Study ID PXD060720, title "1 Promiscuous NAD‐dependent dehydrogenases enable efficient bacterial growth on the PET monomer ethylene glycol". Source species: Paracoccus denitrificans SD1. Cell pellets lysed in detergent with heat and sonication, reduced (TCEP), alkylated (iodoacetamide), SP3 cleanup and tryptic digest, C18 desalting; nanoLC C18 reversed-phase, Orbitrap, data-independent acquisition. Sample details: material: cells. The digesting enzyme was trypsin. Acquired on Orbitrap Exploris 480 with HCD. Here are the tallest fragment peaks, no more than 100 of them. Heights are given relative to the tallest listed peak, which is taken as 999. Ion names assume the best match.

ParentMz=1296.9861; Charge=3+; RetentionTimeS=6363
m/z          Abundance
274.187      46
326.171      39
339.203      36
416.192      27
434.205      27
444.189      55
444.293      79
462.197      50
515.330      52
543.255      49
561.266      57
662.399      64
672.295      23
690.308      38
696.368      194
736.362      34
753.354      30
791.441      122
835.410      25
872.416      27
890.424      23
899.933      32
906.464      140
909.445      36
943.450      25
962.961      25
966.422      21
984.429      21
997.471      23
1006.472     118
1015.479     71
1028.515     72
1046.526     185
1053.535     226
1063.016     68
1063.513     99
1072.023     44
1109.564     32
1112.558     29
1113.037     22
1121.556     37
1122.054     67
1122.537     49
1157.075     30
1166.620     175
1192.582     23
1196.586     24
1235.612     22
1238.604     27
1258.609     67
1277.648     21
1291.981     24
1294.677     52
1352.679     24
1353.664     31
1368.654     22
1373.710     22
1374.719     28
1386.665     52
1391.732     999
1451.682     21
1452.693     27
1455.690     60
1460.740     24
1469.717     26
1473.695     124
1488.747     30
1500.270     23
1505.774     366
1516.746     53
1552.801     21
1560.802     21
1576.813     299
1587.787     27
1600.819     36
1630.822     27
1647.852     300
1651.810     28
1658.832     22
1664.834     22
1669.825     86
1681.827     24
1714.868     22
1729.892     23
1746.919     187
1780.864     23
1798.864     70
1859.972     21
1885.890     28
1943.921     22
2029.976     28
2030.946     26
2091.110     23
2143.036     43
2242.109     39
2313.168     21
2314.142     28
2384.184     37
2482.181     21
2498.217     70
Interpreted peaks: {"y2": 274.187, "int. PVE": 326.171, "int. PQL": 339.203, "a5": 434.205, "b5-H2O": 444.189, "y4": 444.293, "b5": 462.197, "y5": 515.330, "b6-H2O": 543.255, "b6": 561.266, "y6": 662.399, "b7-H2O": 672.295, "b7": 690.308, "y12²⁺": 696.368, "y7": 791.441, "b16²⁺": 835.410, "b9-H2O": 872.416, "b9": 890.424, "b17²⁺": 899.933, "y8": 906.464, "b18²⁺": 943.450, "b19-H2O²⁺": 962.961, "b20-H2O²⁺": 1006.472, "b20²⁺": 1015.479, "b10-H2O": 1028.515, "b10": 1046.526, "y9": 1053.535, "b21-H2O²⁺": 1063.016, "b21-NH3²⁺": 1063.513, "b21²⁺": 1072.023, "b22-H2O²⁺": 1112.558, "b22-NH3²⁺": 1113.037, "b22²⁺": 1121.556, "b22²⁺ iso1": 1122.054, "b23²⁺": 1157.075, "y10": 1166.620, "b24²⁺": 1192.582, "b12": 1258.609, "y11-NH3": 1277.648, "y11": 1294.677, "b27-NH3²⁺": 1353.664, "b13-H2O": 1368.654, "y12-NH3": 1374.719, "b13": 1386.665, "y12": 1391.732, "b14-H2O": 1455.690, "b14": 1473.695, "y13-NH3": 1488.747, "y28²⁺": 1500.270, "y13": 1505.774, "y14": 1576.813, "y15-NH3": 1630.822, "y15": 1647.852, "b16-H2O": 1651.810, "y31²⁺": 1664.834, "b16": 1669.825, "y16-NH3": 1729.892, "y16": 1746.919, "b17-H2O": 1780.864, "b17": 1798.864, "b18": 1885.890, "y20": 2091.110, "b21": 2143.036, "b22": 2242.109, "b24": 2384.184, "b25": 2498.217}
Proposed peptides:
#1 EAGGFVESIRPDQSPVESGSIVAANPQLFDEFAGLVR [0.99]
Mods: none
Chemical formula: C172H266N46O57
Calculated mass: 3887.9330 Da
Error: +0.9 ppm
Backbone bonds with an ion: 26 of 36
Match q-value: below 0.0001
Protein: Inositol-1-monophosphatase (Pden_0707, A1AZX5)